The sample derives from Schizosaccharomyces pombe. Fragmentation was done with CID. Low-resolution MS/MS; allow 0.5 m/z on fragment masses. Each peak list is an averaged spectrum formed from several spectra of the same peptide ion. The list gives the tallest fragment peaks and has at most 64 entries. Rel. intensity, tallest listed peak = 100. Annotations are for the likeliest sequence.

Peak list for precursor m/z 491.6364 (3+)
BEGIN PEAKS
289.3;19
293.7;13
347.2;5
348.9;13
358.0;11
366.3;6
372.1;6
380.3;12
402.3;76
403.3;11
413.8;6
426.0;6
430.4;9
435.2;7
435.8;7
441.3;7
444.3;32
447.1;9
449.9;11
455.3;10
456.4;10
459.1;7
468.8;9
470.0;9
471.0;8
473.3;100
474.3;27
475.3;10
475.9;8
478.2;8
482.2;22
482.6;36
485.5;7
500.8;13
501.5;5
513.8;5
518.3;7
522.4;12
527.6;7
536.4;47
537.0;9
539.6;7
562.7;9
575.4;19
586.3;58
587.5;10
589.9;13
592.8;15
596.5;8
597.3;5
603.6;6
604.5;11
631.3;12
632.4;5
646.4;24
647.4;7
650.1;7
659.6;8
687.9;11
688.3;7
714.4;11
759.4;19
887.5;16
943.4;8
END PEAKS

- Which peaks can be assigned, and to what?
  289.3 -> y2, 293.7 -> y5^2, 358.0 -> y6^2, 380.3 -> b7^2, 402.3 -> y3, 403.3 -> y3 13C, 444.3 -> b8^2 or b4-H2O, 449.9 -> y8^2, 455.3 -> y4-H2O, 473.3 -> y4, 474.3 -> y4 13C, 500.8 -> b9^2, 536.4 -> b10^2, 575.4 -> b5, 586.3 -> y5, 592.8 -> b11^2, 646.4 -> b6, 647.4 -> b6 13C, 650.1 -> b12^2, 714.4 -> y6, 759.4 -> b7, 887.5 -> b8

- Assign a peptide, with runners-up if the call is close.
  KLYGLALQLALNR
Conf.: almost certain
Runners-up: none close

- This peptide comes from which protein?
  ER protein translocation subcomplex subunit sec67 (sec67, O14085), residues 83 to 95.

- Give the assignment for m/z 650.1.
  The m/z 650.1 peak is b12^2, meaning the first 12 residues (KLYGLALQLALN), charge 2+.